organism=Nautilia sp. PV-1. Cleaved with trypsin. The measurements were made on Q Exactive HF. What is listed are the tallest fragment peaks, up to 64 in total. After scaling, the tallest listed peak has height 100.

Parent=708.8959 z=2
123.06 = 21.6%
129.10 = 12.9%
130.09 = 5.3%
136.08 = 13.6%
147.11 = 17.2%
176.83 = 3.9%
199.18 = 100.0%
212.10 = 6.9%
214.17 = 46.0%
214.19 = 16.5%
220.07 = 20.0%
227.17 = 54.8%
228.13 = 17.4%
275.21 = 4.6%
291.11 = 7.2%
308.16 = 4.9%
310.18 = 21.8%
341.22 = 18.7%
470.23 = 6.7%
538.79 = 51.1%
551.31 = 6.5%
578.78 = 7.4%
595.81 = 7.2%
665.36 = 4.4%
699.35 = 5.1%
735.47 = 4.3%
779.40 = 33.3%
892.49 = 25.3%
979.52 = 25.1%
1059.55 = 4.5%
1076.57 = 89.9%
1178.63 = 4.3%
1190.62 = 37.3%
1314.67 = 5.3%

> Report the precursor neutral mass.
1415.777 Da, from (m/z − 1.00728) × 2.

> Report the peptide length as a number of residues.
12 residues.

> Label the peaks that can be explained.
y_1 (147.11), y_2 (310.18), y_4 (551.31), y_5 (665.36), y_6 (779.40), y_7 (892.49), y_8 (979.52), y_9 (1076.57), y_9^2+ (538.79), y_10 (1190.62), y_10^2+ (595.81), b_2 (227.17), b_3 (341.22), y_1-H2O (129.10), y_1-NH3 (130.09), y_9-NH3 (1059.55), a_2 (199.18), internal-NP (212.10), internal-IN (228.13), internal-INNQ (470.23), imm Y (136.08)

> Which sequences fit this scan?
IINPSINNQIYK (prob. 99%)